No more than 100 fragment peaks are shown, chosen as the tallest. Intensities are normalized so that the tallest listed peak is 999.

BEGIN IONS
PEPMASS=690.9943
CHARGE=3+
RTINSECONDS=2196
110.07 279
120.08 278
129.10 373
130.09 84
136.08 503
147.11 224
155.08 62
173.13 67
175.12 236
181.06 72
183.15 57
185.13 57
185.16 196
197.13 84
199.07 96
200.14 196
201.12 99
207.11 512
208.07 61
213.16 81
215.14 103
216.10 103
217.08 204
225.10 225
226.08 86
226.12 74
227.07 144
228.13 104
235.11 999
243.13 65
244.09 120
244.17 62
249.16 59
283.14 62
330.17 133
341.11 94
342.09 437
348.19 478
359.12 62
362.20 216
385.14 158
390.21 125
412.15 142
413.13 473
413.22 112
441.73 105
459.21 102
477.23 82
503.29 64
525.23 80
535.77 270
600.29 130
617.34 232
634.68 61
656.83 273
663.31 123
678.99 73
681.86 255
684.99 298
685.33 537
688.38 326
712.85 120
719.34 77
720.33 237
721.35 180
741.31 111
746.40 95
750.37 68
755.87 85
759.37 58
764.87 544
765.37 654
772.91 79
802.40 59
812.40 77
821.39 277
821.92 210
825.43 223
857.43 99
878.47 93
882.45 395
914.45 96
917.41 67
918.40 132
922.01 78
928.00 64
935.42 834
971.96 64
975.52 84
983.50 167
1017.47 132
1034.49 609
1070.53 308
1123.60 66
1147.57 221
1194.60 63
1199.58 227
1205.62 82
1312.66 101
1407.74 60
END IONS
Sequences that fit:
1. QDDALSELESTGHANLSQR (very strong)
Elemental formula: C83H135N27O35
Theoretical neutral mass: 2069.9614 Da
Mass error: -0.2 ppm
Bonds covered: 16 of 18
Neutral mass: 2069.961 Da
Order not fixed by the main ion series: A4-L5, S17-Q18
Fragment annotation:
765.37: y14^2 isotope
764.87: y14^2
685.33: prec-NH3^3
413.13: b4-NH3
342.09: b3-NH3
882.45: y8
688.38: y6
1070.53: y10
684.99: prec-H2O^3
110.07: H immonium
656.83: y12^2
535.77: y10^2
175.12: y1
617.34: y5
1199.58: y11
825.43: y7
721.35: y13^2
983.50: y9
227.07: b2-NH3
412.15: b4-H2O
330.17: internal LSE
600.29: y11^2
390.21: y3
244.09: b2
413.22: y7^2
741.31: b7-H2O
441.73: y8^2
216.10: a2
459.21: internal SELE
1312.66: y12
914.45: y17^2
341.11: b3-H2O
226.08: b2-H2O
755.87: y14-H2O^2
525.23: b5-H2O
812.40: y15-H2O^2
503.29: y4
971.96: y18^2
359.12: b3

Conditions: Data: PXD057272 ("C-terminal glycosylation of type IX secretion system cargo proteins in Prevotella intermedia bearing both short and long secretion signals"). The origin of the sample is Prevotella intermedia ATCC 25611 = DSM 20706. The sample: strain: ATCC 25611; medium: brain-heart infusion and tryptic soy broth with hemin, vitamin K and cysteine; time: 24 h growth. The protease used was trypsin. Measurements were performed with Orbitrap Fusion Lumos as the instrument.